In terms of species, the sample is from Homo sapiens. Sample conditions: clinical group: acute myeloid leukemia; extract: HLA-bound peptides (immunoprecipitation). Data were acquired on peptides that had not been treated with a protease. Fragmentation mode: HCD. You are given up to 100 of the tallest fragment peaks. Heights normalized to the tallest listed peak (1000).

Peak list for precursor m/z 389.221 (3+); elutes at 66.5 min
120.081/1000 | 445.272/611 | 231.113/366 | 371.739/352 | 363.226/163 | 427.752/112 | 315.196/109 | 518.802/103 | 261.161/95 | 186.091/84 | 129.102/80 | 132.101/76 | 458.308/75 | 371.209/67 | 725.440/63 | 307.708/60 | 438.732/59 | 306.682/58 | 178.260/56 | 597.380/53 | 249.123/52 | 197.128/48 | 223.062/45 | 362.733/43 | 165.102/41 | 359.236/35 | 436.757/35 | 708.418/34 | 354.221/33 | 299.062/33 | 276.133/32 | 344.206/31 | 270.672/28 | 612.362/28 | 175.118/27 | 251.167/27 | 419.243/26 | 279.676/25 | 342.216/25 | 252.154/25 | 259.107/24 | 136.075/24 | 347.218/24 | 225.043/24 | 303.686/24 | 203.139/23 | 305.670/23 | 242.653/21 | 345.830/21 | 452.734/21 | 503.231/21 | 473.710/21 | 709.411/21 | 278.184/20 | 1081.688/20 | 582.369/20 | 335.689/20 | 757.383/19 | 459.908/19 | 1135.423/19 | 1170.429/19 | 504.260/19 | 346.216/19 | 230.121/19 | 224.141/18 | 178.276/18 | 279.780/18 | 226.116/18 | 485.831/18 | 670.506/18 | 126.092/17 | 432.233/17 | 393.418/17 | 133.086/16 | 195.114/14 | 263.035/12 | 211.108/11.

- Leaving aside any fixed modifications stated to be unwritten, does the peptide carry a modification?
  No, nothing to report.

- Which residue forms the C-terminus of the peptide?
  Leucine or isoleucine (L/I)

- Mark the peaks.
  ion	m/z
y1	132.101
y2	203.139
y3	359.236
y4	458.308
y5++	307.708
y6++	371.739
y7++	445.272
y8++	518.802
y3-NH3	342.216
y5-NH3	597.380
y6-NH3	725.440
y6-NH3++	363.226
y7-NH3++	436.757
b2-H2O	259.107
a2	249.123
int FQ	276.133
int FQR	432.233
imm(F)	120.081

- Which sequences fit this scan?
  EFFQRVRAL (confident)

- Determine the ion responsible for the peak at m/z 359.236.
  The ion observed at m/z 359.236 is y3. It represents the last 3 residues (RAL), charge 1+.

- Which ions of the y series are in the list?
  y1, y2, y3, y4, y5, y6, y7 and y8.

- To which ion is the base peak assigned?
  Ion: imm(F). m/z: 120.081. Corresponds to the immonium ion of phenylalanine.

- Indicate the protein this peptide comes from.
  Microtubule-associated protein 1S (MAP1S, Q66K74), residues 966 to 974.